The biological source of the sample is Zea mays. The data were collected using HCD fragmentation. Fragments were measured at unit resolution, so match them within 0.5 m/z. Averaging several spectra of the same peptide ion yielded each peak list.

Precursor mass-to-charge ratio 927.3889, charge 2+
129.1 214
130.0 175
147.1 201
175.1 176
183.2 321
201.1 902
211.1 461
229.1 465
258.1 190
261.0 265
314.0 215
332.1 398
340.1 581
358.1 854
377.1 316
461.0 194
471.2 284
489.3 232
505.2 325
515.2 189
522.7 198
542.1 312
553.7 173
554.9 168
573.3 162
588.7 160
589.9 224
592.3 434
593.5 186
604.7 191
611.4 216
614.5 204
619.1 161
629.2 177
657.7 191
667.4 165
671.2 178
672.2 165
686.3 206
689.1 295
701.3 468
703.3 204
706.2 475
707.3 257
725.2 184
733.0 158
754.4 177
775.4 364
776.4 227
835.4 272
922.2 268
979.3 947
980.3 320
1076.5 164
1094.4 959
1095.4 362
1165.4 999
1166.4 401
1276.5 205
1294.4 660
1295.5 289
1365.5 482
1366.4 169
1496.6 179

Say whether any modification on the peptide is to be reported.
No, none to report.

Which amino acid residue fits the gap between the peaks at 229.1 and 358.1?
The observed gap, 129.0, agrees with the residue mass of glutamate (E), 129.0.

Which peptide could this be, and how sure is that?
EVEMAEADGSENSGATEK (very strong, 99%)

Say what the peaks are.
147.1 → y_1
201.1 → a_2
211.1 → b_2-H2O
229.1 → b_2
258.1 → y_2-H2O
340.1 → b_3-H2O
358.1 → b_3
377.1 → y_3
471.2 → b_4-H2O
489.3 → b_4
505.2 → y_5
542.1 → b_5-H2O
592.3 → y_6
671.2 → b_6-H2O
689.1 → b_6
706.2 → y_7
707.3 → y_7 isotope
835.4 → y_8
922.2 → y_9
979.3 → y_10
980.3 → y_10 isotope
1076.5 → y_11-H2O
1094.4 → y_11
1095.4 → y_11 isotope
1165.4 → y_12
1166.4 → y_12 isotope
1276.5 → y_13-H2O
1294.4 → y_13
1295.5 → y_13 isotope
1365.5 → y_14
1366.4 → y_14 isotope
1496.6 → y_15

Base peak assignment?
m/z 1165.4 corresponds to y_12, i.e. the last 12 residues (ADGSENSGATEK), charge 1+.

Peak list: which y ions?
y1, y3, y5, y6, y7, y8, y9, y10, y11, y12, y13, y14 and y15.

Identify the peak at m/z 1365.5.
The ion at m/z 1365.5 is y_14, corresponding to the last 14 residues (AEADGSENSGATEK), charge 1+.